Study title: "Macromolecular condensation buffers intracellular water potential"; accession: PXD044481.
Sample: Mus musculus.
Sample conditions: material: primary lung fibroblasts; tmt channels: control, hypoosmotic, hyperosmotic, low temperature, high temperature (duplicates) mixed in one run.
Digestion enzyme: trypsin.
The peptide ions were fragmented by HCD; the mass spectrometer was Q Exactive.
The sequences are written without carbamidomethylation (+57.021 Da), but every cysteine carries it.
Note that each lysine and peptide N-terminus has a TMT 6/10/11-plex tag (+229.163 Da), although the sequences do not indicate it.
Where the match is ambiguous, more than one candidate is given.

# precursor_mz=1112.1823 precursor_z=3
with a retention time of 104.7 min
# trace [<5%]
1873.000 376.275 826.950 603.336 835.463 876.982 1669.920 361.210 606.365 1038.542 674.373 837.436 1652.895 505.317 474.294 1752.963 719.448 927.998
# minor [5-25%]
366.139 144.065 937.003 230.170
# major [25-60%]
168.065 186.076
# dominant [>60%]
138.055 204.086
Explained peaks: y1 (376.275) | y2 (505.317) | y3 (606.365) | y4 (719.448) | b1 (361.210) | b2 (474.294) | b3 (603.336) | b4 (674.373) | b5 (837.436) | HexNAc fragment (138.055) | HexNAc fragment (144.065) | HexNAc-2H2O (168.065) | HexNAc-H2O (186.076) | HexNAc (204.086) | HexHexNAc (366.139) | Y0 2+ (835.463) | Y1 2+ (937.003) | Y2 2+ (1038.542) | Y0 (1669.920) | Y1 (1873.000) | tag ion (230.170)
Leading candidate: MLEAYN(HexNAc5Hex4)LTEK at M+1
Conf.: good, 90%
Calculated mass: 3332.5244 Da
Cleavages seen: 9 of 9
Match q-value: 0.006
From protein: Collagen alpha-1(XII) chain (Col12a1, Q60847)
Protein's organism: Mus musculus
Order not shown by the fragments: none